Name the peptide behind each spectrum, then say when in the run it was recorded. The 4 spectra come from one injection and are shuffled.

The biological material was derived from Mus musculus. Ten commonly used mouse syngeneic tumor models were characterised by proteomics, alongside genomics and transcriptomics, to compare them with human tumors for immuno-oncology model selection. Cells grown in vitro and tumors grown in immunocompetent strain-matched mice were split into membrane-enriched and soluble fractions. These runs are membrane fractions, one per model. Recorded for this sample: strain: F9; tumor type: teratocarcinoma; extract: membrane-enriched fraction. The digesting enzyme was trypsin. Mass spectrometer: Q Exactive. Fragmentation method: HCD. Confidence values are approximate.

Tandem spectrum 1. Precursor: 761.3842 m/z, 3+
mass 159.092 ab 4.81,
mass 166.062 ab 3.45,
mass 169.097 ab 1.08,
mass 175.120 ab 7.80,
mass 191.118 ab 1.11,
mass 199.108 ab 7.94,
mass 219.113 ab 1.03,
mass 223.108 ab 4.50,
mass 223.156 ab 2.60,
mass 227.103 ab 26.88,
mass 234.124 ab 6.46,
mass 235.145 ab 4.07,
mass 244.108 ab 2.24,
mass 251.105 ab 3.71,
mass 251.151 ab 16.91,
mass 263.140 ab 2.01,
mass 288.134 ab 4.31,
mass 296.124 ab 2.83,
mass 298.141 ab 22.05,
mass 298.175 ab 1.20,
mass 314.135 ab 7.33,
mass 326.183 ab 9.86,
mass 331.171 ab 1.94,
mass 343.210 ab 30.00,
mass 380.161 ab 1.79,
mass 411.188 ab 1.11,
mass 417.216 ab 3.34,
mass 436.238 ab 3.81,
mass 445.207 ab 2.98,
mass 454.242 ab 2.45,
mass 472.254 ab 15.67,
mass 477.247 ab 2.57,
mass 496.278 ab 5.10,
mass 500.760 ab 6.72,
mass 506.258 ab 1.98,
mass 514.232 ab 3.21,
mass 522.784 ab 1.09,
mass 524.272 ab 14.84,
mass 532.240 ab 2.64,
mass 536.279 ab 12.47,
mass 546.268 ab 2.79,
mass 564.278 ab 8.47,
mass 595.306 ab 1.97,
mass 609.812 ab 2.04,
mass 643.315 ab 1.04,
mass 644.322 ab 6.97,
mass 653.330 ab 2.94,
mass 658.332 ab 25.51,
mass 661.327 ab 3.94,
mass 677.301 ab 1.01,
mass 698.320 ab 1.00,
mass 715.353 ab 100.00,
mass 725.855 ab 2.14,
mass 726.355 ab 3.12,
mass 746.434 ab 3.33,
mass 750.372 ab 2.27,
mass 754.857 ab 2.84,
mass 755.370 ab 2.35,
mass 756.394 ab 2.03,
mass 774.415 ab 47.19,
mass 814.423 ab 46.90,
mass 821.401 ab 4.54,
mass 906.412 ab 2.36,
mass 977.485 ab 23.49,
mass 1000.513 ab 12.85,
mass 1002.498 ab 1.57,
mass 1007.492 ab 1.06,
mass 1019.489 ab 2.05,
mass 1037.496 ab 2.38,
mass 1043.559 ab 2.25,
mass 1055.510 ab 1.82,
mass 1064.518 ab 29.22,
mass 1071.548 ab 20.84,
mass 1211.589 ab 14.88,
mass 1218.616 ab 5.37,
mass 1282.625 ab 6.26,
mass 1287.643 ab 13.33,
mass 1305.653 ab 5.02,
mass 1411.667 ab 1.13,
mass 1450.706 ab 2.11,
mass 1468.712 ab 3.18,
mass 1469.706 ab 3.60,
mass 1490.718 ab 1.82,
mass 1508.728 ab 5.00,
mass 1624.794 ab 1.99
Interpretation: LHPESPLPEAFSYVGWEPAR
Confidence: 0.99
Peaks accounted for:
ion	m/z
imm. W	159.092
PA internal	169.097
y1	175.120
AF-CO internal	191.118
PE-CO internal	199.108
AF internal	219.113
SY-CO internal	223.108
a2	223.156
PE internal	227.103
YV-CO internal	235.145
GW internal	244.108
SY internal	251.105
b2	251.151
YV internal	263.140
PES-H2O internal	296.124
PEA internal	298.141
SPL internal	298.175
PES internal	314.135
y3-NH3	326.183
b6 2+	331.171
y3	343.210
PESP internal	411.188
b8 2+	436.238
PEAF internal	445.207
y4-H2O	454.242
y4	472.254
b4	477.247
b9 2+	500.760
PESPL internal	524.272
PEAFS internal	532.240
b10 2+	536.279
b5-H2O	546.268
b5	564.278
b11 2+	609.812
b6-H2O	643.315
b12-H2O 2+	644.322
b12 2+	653.330
y5	658.332
b6	661.327
y6	715.353
b13-H2O 2+	725.855
b13-H2O 2+ isotope	726.355
y13 2+	754.857
precursor-H2O 3+	755.370
b7	774.415
y7	814.423
y8	977.485
b9	1000.513
y18-H2O 2+	1007.492
a10	1043.559
y9	1064.518
b10	1071.548
y10	1211.589
b11	1218.616
y11	1282.625
b12-H2O	1287.643
b12	1305.653
y12	1411.667
b13-H2O	1450.706
b13	1468.712
b13 isotope	1469.706
y13-H2O	1490.718
y13	1508.728
b15	1624.794
RT: 109.7 min

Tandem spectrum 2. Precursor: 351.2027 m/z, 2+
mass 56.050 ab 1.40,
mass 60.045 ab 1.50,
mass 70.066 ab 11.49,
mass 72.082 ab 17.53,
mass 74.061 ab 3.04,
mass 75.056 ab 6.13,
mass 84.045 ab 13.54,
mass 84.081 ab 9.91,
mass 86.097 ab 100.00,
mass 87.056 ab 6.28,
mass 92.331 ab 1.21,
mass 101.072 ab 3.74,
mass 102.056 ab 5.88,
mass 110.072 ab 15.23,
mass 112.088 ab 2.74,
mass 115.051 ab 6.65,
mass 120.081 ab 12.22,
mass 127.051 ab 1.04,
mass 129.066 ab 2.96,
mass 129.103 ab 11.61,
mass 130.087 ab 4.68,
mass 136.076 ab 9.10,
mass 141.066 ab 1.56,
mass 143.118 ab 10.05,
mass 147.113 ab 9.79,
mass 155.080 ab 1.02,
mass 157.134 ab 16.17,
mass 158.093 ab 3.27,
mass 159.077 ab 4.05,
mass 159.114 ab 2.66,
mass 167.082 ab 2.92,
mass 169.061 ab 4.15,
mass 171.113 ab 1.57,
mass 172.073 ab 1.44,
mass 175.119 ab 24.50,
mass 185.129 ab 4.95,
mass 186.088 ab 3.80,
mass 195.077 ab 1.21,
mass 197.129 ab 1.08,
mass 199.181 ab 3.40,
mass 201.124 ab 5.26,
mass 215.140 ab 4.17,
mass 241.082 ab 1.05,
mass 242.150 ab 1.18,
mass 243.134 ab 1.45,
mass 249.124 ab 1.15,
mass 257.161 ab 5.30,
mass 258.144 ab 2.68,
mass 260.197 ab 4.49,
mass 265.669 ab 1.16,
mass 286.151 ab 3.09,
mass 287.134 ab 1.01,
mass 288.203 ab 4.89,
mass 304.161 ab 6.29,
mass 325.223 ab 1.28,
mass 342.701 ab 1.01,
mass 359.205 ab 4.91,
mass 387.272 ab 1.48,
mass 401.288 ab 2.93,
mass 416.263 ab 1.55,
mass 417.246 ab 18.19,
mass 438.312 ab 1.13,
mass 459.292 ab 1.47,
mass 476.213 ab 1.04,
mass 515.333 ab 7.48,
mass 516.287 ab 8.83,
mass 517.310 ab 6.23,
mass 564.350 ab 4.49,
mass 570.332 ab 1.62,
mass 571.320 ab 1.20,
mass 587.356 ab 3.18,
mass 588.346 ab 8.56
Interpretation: GGGLIER
Confidence: 0.98
Peaks accounted for:
ion	m/z
imm. E-H2O	84.045
imm. L/I	86.097
a2	87.056
imm. E	102.056
imm. R-NH3	112.088
b2	115.051
y1-NH3	158.093
b3	172.073
y1	175.119
y4 2+	265.669
y2-H2O	286.151
y2-NH3	287.134
y2	304.161
y3	417.246
y5-NH3	570.332
y5	587.356
RT: 34.3 min

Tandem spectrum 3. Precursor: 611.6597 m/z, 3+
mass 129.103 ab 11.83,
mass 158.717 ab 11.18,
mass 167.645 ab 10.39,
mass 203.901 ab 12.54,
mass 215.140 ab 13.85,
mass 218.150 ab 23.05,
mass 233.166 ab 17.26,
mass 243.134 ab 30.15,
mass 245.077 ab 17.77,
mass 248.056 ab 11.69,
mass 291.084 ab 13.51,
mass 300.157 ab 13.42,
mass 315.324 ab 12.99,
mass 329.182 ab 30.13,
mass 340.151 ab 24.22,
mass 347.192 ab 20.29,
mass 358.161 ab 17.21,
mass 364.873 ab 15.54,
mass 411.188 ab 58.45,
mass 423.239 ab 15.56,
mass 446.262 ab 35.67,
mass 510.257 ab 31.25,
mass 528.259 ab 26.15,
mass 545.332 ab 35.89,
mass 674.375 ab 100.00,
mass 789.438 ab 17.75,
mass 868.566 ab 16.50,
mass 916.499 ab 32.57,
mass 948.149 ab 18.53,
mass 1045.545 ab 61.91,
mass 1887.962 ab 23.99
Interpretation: EDLAVFIEELEVVEAK
Confidence: 0.99
Peaks accounted for:
ion	m/z
y1-H2O	129.103
IE-CO internal	215.140
y2	218.150
IE internal	243.134
b2	245.077
DLA internal	300.157
y3-H2O	329.182
b3-H2O	340.151
y3	347.192
b3	358.161
b4-H2O	411.188
y4	446.262
b5-H2O	510.257
y5	545.332
y6	674.375
y8	916.499
y9	1045.545
RT: 144.3 min

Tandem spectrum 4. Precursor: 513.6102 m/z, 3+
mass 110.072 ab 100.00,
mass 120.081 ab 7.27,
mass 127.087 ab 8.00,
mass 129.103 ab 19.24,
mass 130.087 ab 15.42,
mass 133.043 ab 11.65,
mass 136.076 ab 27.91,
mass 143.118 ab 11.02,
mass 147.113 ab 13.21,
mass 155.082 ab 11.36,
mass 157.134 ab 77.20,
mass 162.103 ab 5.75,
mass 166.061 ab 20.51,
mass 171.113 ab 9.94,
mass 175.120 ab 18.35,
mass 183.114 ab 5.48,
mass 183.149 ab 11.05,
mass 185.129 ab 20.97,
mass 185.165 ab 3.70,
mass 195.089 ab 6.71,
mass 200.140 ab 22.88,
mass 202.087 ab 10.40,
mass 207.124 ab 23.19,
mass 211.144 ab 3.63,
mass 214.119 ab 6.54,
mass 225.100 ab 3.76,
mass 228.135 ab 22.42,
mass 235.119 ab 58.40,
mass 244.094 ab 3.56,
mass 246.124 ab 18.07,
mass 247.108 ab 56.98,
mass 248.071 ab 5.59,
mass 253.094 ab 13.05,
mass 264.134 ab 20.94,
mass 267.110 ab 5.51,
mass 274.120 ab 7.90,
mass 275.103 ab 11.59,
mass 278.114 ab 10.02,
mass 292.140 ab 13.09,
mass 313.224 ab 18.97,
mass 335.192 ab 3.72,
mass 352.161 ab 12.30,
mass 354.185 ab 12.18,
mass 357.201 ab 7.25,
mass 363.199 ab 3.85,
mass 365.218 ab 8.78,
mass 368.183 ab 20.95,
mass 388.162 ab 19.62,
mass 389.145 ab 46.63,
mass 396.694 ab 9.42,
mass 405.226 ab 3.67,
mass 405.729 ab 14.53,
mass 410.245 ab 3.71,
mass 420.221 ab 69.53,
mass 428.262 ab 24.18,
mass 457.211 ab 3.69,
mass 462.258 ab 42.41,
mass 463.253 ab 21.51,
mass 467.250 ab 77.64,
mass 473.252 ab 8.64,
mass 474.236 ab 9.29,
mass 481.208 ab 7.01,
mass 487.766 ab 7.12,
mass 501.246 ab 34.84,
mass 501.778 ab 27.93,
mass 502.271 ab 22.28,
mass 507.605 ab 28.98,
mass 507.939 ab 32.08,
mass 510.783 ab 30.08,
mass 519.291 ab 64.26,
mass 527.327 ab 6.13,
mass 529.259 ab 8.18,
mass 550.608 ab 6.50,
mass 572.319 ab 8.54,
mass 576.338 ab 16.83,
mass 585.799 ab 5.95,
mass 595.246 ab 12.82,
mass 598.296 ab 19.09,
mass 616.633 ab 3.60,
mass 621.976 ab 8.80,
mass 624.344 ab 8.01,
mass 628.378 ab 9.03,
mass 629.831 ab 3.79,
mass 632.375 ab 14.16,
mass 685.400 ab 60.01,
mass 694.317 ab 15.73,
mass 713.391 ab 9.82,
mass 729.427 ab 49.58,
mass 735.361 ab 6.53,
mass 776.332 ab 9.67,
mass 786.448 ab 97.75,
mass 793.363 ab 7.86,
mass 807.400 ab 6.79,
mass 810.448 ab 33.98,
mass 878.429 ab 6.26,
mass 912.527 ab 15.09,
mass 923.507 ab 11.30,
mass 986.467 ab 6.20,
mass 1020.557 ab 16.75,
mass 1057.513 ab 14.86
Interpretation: QYNIPHGPIVGSTR
Confidence: 0.99
Peaks accounted for:
ion	m/z
imm. H	110.072
GP-CO internal	127.087
imm. Y	136.076
GP internal	155.082
y1	175.120
IP-CO internal	183.149
HG internal	195.089
NI-CO internal	200.140
PH-CO internal	207.124
IP internal	211.144
NI internal	228.135
PH internal	235.119
a2	264.134
b2-H2O	274.120
b2-NH3	275.103
YN internal	278.114
PHG internal	292.140
y3	363.199
y7 2+	365.218
b6-H2O 2+	368.183
b3-H2O	388.162
b3-NH3	389.145
b7-H2O 2+	396.694
IPHG internal	405.226
y4	420.221
y9 2+	462.258
b4-H2O	501.246
y10-H2O 2+	501.778
precursor-H2O 3+	507.605
precursor-NH3 3+	507.939
y10 2+	510.783
y5	519.291
b5-H2O	598.296
y12 2+	624.344
y6	632.375
y7	729.427
b6-H2O	735.361
y8	786.448
b7-NH3	793.363
y9	923.507
y10	1020.557
RT: 64.7 min